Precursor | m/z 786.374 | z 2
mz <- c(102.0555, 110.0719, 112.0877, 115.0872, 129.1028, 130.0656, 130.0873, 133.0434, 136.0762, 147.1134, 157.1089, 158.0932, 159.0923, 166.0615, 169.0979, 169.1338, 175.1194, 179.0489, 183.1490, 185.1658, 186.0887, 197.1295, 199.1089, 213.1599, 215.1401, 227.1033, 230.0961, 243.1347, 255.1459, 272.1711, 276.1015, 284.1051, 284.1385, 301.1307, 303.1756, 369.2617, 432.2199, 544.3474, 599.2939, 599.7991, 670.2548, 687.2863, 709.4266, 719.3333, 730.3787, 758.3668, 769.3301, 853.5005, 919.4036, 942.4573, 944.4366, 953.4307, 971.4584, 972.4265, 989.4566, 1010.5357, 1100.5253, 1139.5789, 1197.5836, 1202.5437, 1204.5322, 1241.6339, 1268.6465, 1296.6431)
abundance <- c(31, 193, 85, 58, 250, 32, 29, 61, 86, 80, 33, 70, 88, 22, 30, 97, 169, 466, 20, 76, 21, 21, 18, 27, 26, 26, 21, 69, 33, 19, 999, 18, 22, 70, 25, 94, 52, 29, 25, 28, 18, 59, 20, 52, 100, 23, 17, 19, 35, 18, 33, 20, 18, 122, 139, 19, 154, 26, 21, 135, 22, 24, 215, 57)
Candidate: YHDRDVWKPVPC(cam)
Certainty: 0.99
Alternative assignments: none found
Elemental formula: C71H102N20O19S; Intensity explained: 59%; Bond coverage: 7 of 11; Observed mass: 1570.733 Da; Termini: one end was not made by the enzyme
Ion assignments: 276.1015: y2 | 179.0489: y1 | 1268.6465: a10 | 110.0719: immonium H | 1100.5253: b8 | 972.4265: b7 | 169.1338: int. PV-CO | 159.0923: immonium W | 136.0762: immonium Y | 112.0877: immonium R-NH3 | 301.1307: b2 | 133.0434: immonium C(cam) | 687.2863: b5 | 1296.6431: b10 | 944.4366: a7 | 599.7991: b9++ iso1 | 1139.5789: y9-NH3 | 599.2939: b9++ | 1197.5836: b9 | 197.1295: int. PV | 670.2548: b5-NH3 | 769.3301: b6-NH3

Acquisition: For digestion, trypsin was used. Which instrument and fragmentation? Q Exactive and HCD.